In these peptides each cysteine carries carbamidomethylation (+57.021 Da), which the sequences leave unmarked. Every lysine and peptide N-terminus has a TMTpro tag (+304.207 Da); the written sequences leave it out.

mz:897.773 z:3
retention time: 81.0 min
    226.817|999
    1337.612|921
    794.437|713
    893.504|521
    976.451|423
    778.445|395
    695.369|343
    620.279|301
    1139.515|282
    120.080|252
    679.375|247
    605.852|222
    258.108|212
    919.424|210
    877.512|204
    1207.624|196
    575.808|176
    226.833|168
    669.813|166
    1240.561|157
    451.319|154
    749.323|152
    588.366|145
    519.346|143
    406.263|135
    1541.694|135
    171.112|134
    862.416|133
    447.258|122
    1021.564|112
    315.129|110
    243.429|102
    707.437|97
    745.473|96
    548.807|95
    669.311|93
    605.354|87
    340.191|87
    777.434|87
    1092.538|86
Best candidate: TLCVVQEGFP(+15.99)TYGGLEGGAMER
Match confidence: high, 99%
Modifications: oxidation on P10
Molecular formula: C110[13C]7H184N28[15N]2O38S2
Monoisotopic mass: 2690.3005 Da
Explained intensity: 33%
Backbone bonds with an ion: 12 of 21
Precursor neutral mass: 2690.297 Da
Stretches of unproven order: Q6-P10, G17-R22
Ion assignments:
    226.817|999 (?)
    1337.612|921 (?)
    794.437|713 (?)
    893.504|521 (?)
    976.451|423 (y10)
    778.445|395 (b4)
    695.369|343 (?)
    620.279|301 (y6)
    1139.515|282 (y11)
    120.080|252 (imm(F))
    679.375|247 (b3)
    605.852|222 (?)
    258.108|212 (?)
    919.424|210 (y9)
    877.512|204 (b5)
    1207.624|196 (?)
    575.808|176 (?)
    226.833|168 (?)
    669.813|166 (?)
    1240.561|157 (y12)
    451.319|154 (?)
    749.323|152 (y7)
    588.366|145 (?)
    519.346|143 (b2)
    406.263|135 (b1)
    1541.694|135 (?)
    171.112|134 (?)
    862.416|133 (y8)
    447.258|122 (?)
    1021.564|112 (?)
    315.129|110 (internal-QEG)
    243.429|102 (?)
    707.437|97 (?)
    745.473|96 (?)
    548.807|95 (?)
    669.311|93 (?)
    605.354|87 (?)
    340.191|87 (?)
    777.434|87 (?)
    1092.538|86 (?)

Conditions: The sample was digested using trypsin. Instrument of acquisition: Orbitrap Fusion Lumos.